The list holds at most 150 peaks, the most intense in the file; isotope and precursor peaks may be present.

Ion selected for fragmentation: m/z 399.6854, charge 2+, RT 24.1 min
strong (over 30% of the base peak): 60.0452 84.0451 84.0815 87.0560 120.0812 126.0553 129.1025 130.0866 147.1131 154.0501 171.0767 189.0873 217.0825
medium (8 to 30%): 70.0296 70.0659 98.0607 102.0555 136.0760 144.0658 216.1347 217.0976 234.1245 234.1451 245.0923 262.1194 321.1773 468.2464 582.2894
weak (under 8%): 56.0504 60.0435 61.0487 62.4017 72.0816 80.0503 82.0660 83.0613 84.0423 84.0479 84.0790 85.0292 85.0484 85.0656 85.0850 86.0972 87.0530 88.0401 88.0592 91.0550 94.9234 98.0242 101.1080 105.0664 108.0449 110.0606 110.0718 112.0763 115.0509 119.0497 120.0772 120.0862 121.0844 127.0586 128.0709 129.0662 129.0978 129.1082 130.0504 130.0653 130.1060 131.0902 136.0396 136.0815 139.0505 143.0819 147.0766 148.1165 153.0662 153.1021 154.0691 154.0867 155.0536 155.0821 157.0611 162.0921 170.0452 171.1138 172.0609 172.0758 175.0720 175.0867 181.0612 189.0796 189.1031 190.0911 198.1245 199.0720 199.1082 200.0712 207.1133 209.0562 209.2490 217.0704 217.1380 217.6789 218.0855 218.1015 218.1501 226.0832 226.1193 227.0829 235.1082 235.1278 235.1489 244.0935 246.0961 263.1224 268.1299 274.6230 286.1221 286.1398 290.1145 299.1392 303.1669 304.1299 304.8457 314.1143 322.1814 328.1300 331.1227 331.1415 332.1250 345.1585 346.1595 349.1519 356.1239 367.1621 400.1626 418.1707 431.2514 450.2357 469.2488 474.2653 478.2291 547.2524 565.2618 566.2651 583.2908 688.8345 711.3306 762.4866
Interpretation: SENFSSK (0.95)
Calculated monoisotopic mass: 797.3555 Da
Explained intensity: 60%
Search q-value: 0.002
Stretches of unproven order: none
Explained peaks:
mz,ion
147.1131,y1
234.1451,y2
321.1773,y3
468.2464,y4
582.2894,y5
711.3306,y6
217.0825,b2
331.1227,b3
129.1025,y1-18
130.0866,y1-17
216.1347,y2-18
303.1669,y3-18
450.2357,y4-18
565.2618,y5-17
199.0720,b2-18
60.0435,a1
189.0873,a2
331.1415,internal NFS-18
349.1519,internal NFS
60.0452,imm. S
84.0451,imm. E-18
84.0815,imm. K-17
87.0560,imm. N
101.1080,imm. K
102.0555,imm. E
120.0812,imm. F
61.0487,imm. S isotope
88.0592,imm. N isotope
121.0844,imm. F isotope
131.0902,y1-17 isotope
148.1165,y1 isotope
190.0911,a2 isotope
235.1489,y2 isotope
322.1814,y3 isotope
469.2488,y4 isotope
566.2651,y5-17 isotope
583.2908,y5 isotope

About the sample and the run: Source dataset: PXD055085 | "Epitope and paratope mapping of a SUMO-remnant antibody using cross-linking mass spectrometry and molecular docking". Sample conditions: material: purified SUMO-remnant antibody; dose: 1 µg antibody; extract: LysC digest. The method of fragmentation was HCD.